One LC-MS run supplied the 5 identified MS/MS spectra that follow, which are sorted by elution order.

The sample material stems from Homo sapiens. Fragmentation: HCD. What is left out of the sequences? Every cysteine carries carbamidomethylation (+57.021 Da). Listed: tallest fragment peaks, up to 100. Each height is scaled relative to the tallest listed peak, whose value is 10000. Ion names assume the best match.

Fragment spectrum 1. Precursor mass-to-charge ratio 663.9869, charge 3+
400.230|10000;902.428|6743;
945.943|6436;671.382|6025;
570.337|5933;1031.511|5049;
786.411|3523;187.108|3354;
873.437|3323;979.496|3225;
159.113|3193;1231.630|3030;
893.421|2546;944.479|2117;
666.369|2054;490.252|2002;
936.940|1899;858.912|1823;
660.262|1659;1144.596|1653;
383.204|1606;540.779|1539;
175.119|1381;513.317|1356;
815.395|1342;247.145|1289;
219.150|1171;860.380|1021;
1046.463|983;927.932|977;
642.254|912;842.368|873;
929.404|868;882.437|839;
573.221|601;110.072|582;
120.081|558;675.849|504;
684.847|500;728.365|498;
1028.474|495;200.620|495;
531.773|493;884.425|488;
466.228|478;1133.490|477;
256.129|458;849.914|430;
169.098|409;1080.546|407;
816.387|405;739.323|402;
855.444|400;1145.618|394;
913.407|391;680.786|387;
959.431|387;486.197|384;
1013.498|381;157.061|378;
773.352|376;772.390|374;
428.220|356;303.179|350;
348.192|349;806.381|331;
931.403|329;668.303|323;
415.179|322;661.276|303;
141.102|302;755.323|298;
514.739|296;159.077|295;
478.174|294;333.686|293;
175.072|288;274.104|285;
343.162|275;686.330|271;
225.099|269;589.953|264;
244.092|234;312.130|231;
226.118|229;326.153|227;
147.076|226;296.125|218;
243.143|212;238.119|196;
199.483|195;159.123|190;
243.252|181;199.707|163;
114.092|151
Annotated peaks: 175.119 = y1, 303.179 = y2, 400.230 = y3, 200.620 = y3(2+), 513.317 = y4, 570.337 = y5, 671.382 = y6, 786.411 = y7, 873.437 = y8, 944.479 = y9, 1031.511 = y10, 1144.596 = y11, 1231.630 = y12, 684.847 = y13(2+), 728.365 = y14(2+), 815.395 = y16(2+), 858.912 = y17(2+), 902.428 = y18(2+), 945.943 = y19(2+), 187.108 = b2, 739.323 = b16(2+), 383.204 = y3-NH3, 428.220 = y8-H2O(2+), 1013.498 = y10-H2O, 675.849 = y13-H2O(2+), 849.914 = y17-H2O(2+), 893.421 = y18-H2O(2+), 936.940 = y19-H2O(2+), 169.098 = b2-H2O, 256.129 = b3-H2O, 343.162 = b4-H2O, 1028.474 = b11-H2O, 514.739 = b11-H2O(2+), 159.113 = a2, 147.076 = internal SS-CO, 157.061 = internal SS-H2O, 159.077 = internal SA, 175.072 = internal SS, 225.099 = internal SH, 226.118 = internal PQ, 274.104 = internal ASD, 312.130 = internal SSH, 110.072 = H immonium
Assignment: VSSSSSSHSLSASDTGLPQR [high, 99%]
Molecular formula: C79H132N26O34; Explained intensity: 72%; Organism: Homo sapiens

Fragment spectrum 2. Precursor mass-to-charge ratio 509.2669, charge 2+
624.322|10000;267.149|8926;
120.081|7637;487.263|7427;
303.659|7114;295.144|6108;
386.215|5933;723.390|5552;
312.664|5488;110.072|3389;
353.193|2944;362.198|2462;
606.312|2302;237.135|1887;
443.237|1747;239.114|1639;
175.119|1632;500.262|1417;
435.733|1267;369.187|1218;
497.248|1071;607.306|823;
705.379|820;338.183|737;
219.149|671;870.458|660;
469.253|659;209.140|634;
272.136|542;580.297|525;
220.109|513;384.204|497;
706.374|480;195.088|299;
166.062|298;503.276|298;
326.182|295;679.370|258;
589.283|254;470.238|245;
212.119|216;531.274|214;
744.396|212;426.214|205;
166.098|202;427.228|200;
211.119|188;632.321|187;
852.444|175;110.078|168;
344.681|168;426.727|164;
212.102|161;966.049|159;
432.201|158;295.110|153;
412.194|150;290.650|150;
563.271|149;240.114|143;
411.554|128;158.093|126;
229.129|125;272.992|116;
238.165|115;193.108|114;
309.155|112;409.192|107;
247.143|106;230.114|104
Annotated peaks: 175.119 = y1, 386.215 = y3, 487.263 = y4, 624.322 = y5, 312.664 = y5(2+), 723.390 = y6, 362.198 = y6(2+), 870.458 = y7, 435.733 = y7(2+), 295.144 = b2, 531.274 = b4, 632.321 = b5, 158.093 = y1-NH3, 272.136 = y2-NH3, 369.187 = y3-NH3, 469.253 = y4-H2O, 470.238 = y4-NH3, 606.312 = y5-H2O, 303.659 = y5-H2O(2+), 705.379 = y6-H2O, 353.193 = y6-H2O(2+), 852.444 = y7-H2O, 426.727 = y7-H2O(2+), 267.149 = a2, 503.276 = a4, 500.262 = precursor-H2O(2+), 209.140 = internal VH-CO, 211.119 = internal HT-CO, 212.102 = internal PN, 219.149 = internal FV-CO, 237.135 = internal VH, 239.114 = internal HT, 247.143 = internal FV, 338.183 = internal VHT, 384.204 = internal FVH, 110.072 = H immonium, 120.081 = F immonium
Assignment: FFVHTPNR [high, 99%]
Molecular formula: C48H68N14O11; Explained intensity: 90%; Organism: Homo sapiens

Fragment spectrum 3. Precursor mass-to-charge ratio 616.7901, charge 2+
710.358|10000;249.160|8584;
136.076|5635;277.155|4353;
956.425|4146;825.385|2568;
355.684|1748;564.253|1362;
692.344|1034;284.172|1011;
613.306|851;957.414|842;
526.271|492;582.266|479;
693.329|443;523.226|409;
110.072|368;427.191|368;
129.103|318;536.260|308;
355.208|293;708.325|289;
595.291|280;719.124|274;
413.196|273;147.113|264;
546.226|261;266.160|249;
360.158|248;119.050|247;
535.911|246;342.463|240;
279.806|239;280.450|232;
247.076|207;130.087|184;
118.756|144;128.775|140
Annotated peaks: 147.113 = y1, 284.172 = y2, 355.208 = y3, 526.271 = y5, 613.306 = y6, 710.358 = y7, 355.684 = y7(2+), 825.385 = y8, 413.196 = y8(2+), 956.425 = y9, 277.155 = b2, 523.226 = b4, 129.103 = y1-H2O, 130.087 = y1-NH3, 266.160 = y2-H2O, 595.291 = y6-H2O, 692.344 = y7-H2O, 693.329 = y7-NH3, 249.160 = a2, 247.076 = internal MD, 360.158 = internal LMD, 427.191 = internal PSGNA, 564.253 = internal PSGNAH, 110.072 = H immonium, 136.076 = Y immonium
Assignment: YLMDPSGNAHK [high, 99%]
Molecular formula: C53H81N15O17S; Explained intensity: 92%; Organism: Homo sapiens

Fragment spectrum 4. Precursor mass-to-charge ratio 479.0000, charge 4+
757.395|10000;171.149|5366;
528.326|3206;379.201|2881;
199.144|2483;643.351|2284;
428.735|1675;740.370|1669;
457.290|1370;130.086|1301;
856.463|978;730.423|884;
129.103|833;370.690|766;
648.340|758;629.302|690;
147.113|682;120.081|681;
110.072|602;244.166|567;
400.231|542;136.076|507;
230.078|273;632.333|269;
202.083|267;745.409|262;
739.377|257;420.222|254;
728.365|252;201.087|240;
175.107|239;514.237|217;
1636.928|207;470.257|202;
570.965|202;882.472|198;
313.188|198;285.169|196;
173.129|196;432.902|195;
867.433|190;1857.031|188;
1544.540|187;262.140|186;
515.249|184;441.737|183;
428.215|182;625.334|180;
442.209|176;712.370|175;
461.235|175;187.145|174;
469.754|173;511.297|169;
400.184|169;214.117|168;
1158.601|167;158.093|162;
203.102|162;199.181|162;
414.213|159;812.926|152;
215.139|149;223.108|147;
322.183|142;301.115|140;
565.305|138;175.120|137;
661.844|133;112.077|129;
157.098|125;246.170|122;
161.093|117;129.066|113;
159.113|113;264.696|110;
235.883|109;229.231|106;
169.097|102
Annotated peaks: 147.113 = y1, 244.166 = y2, 457.290 = y4, 528.326 = y5, 643.351 = y6, 322.183 = y6(2+), 757.395 = y7, 379.201 = y7(2+), 856.463 = y8, 428.735 = y8(2+), 414.213 = y14(4+), 129.103 = y1-H2O, 130.086 = y1-NH3, 511.297 = y5-NH3, 740.370 = y7-NH3, 370.690 = y7-NH3(2+), 420.222 = y8-NH3(2+), 469.754 = y9-NH3(2+), 129.066 = internal AG, 171.149 = internal VV-CO, 199.144 = internal VV, 202.083 = internal ND-CO, 214.117 = internal VN, 230.078 = internal ND, 285.169 = internal AGR, 301.115 = internal NDA, 313.188 = internal VVN, 400.184 = internal VNDA, 428.215 = internal VVND, 110.072 = H immonium, 120.081 = F immonium, 470.257 = y9-NH3(2+) isotope
Assignment: MKHWPFMVVNDAGRPK [fairly high, 90%]
Molecular formula: C87H133N25O20S2; Explained intensity: 79%; Organism: Homo sapiens

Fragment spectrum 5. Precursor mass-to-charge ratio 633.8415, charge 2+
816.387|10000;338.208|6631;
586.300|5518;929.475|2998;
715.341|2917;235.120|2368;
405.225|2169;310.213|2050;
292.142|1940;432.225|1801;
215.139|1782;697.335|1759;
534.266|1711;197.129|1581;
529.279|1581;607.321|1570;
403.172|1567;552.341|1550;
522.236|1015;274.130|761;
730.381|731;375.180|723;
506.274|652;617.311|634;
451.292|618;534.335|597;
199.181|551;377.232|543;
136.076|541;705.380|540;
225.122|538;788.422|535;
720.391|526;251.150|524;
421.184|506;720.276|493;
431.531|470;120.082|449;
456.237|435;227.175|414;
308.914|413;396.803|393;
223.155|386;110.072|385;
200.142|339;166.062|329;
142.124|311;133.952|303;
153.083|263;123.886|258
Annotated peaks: 432.225 = y3, 529.279 = y4, 586.300 = y5, 715.341 = y6, 816.387 = y7, 929.475 = y8, 225.122 = b2, 338.208 = b3, 451.292 = b4, 552.341 = b5, 697.335 = y6-H2O, 456.237 = y8-H2O(2+), 534.335 = b5-H2O, 720.391 = b7-H2O, 197.129 = a2, 310.213 = a3, 199.181 = internal LL-CO, 215.139 = internal LT, 223.155 = internal HL-CO, 227.175 = internal LL, 235.120 = internal PH, 251.150 = internal HL, 292.142 = internal GPH, 405.225 = internal GPHL, 421.184 = internal EGPH, 110.072 = H immonium, 136.076 = Y immonium
Assignment: [Gln->pyro-Glu]-QLLLTEGPHLY [high, 99%]
Molecular formula: C60H91N13O17; Explained intensity: 78%; Organism: Homo sapiens